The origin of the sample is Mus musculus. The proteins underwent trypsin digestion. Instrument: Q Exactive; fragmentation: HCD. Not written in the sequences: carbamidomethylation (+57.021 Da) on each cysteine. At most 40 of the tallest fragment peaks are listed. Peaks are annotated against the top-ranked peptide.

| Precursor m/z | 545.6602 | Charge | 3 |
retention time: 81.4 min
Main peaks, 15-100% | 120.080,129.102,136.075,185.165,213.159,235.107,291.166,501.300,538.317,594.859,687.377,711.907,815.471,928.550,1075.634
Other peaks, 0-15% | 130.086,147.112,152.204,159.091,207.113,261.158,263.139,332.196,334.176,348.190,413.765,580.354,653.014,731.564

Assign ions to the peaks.
147.112 (y1), 291.166 (y3), 501.300 (y5), 687.377 (y6), 815.471 (y7), 928.550 (y8), 1075.634 (y9), 538.317 (y9^2), 594.859 (y10^2), 711.907 (y12^2), 213.159 (b2), 129.102 (y1-H2O), 130.086 (y1-NH3), 185.165 (a2), 207.113 (int. YA-CO), 235.107 (int. YA), 261.158 (int. IF), 263.139 (int. VY), 332.196 (int. AIF), 334.176 (int. VYA), 348.190 (int. YAI), 120.080 (immonium F), 136.075 (immonium Y), 159.091 (immonium W)

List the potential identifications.
LVYAIFLKWPISGK (secure, 99%)

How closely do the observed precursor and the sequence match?
Error in ppm: -0.5 (calculated m/z 545.6605).